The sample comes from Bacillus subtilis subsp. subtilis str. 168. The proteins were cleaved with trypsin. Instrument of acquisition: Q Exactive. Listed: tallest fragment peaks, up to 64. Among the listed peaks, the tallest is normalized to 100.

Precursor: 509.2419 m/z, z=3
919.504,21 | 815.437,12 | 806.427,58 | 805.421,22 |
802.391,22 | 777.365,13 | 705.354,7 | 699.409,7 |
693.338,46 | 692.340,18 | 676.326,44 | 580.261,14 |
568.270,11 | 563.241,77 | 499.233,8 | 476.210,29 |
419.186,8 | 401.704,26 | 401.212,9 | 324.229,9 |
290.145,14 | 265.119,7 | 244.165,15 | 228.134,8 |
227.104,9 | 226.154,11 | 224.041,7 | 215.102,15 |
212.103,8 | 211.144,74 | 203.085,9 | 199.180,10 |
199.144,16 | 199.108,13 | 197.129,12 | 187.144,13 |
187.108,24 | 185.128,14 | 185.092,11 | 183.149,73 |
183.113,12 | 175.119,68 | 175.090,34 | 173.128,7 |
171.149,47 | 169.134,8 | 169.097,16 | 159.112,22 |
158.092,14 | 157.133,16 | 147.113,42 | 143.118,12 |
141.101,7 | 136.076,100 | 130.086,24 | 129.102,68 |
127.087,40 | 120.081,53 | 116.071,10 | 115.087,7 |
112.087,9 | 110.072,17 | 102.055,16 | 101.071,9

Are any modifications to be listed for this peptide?
No, nothing to report.

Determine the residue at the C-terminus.
Arginine (R)

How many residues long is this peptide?
13 amino acid residues.

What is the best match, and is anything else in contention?
QTEINYTLSGEDR
Conf.: 99%
Other candidates: none found

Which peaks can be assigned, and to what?
101.071: a1, 102.055: imm. E, 112.087: imm. R-NH3, 136.076: imm. Y, 158.092: y1-NH3, 175.119: y1, 212.103: b2-H2O, 290.145: y2, 419.186: y3, 476.210: y4, 563.241: y5, 568.270: b5-H2O, 676.326: y6, 777.365: y7

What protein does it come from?
Tyrosine--tRNA ligase 1 (tyrS1, P22326), residues 389 to 401.